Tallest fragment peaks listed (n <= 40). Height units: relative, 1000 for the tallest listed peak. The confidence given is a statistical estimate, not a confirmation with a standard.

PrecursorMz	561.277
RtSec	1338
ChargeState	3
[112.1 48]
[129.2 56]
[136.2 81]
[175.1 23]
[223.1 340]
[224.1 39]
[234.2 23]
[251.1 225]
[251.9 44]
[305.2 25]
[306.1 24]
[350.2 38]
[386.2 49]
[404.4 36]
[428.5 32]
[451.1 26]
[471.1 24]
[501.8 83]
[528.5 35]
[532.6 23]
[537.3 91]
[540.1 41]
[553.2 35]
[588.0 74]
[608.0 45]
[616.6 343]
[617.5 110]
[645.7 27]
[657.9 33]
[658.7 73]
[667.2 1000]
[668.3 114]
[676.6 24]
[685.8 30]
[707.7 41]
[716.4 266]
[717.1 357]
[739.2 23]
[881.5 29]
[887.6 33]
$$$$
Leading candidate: SYVTGTATGSPEEARR, 90%
Calculated mass: 1680.8067 Da | Explained intensity: 63% | Bonds covered: 7 of 15 | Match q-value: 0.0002 | From protein: Outer membrane protein assembly factor BamA (bamA, A0A2N9ASX0) | Protein's organism: Methylorubrum extorquens | Neutral mass: 1680.809 Da
Fragment matches: y13++ 667.2; y12++ 616.6; a2 223.1; y14++ 716.4; b2 251.1; y10++ 537.3; y9++ 501.8; immonium Y 136.2; y11++ 588.0; b3 350.2; y1 175.1

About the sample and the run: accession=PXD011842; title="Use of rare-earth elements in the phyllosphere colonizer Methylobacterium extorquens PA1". The sample is from Methylorubrum extorquens PA1. Experimental condition: strain: PA1; material: bacterial cells. Proteins were subjected to digestion with trypsin. Instrument and fragmentation method: Orbitrap Fusion, HCD. Fragment m/z values are accurate only to about 0.5.